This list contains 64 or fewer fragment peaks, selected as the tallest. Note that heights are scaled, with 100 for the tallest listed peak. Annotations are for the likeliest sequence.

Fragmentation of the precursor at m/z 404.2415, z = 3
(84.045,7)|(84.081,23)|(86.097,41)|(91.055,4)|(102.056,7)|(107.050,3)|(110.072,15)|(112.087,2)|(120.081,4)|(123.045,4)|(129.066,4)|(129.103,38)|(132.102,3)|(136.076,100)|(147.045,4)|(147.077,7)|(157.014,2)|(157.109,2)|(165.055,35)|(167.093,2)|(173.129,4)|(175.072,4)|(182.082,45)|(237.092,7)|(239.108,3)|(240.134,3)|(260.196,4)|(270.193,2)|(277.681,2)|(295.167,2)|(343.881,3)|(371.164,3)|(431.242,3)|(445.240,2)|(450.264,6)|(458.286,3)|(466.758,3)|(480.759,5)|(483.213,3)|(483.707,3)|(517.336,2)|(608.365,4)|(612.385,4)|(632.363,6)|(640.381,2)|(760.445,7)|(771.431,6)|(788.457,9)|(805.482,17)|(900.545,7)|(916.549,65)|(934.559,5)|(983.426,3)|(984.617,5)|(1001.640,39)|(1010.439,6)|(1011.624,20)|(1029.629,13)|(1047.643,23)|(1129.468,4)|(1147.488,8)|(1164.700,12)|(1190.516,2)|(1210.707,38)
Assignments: 182.08 -> y1 +Y; 295.17 -> y2 +L; 270.19 -> b2 +RI; 277.68 -> b4++ +QR; 788.46 -> b6 +AY; 916.55 -> b7 +K; 1029.63 -> b8 +L; 608.37 -> b5-NH3; 771.43 -> b6-NH3; 450.26 -> b7-NH3++; 1011.62 -> b8-H2O; 1001.64 -> a8; 1210.71 -> precursor; 84.05 -> Q-NH3 immonium; 84.08 -> K-NH3 immonium; 86.10 -> L/I immonium; 112.09 -> R-NH3 immonium; 136.08 -> Y immonium
Best candidate: RIQRAYKLY 99%
Modified residues: none; Molecular formula: C56H91N17O13; Monoisotopic mass: 1209.6982 Da; Bond coverage: 5 of 8; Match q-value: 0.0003; Precursor neutral mass: 1209.703 Da; Stretches of unproven order: R1-I2, Q3-R4, A5-Y6

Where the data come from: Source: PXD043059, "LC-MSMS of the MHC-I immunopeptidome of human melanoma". The sample is from Homo sapiens. Sample details: extract: MHC class I immunoprecipitated peptides. Protease: none. Mass spectrometer used: orbitrap.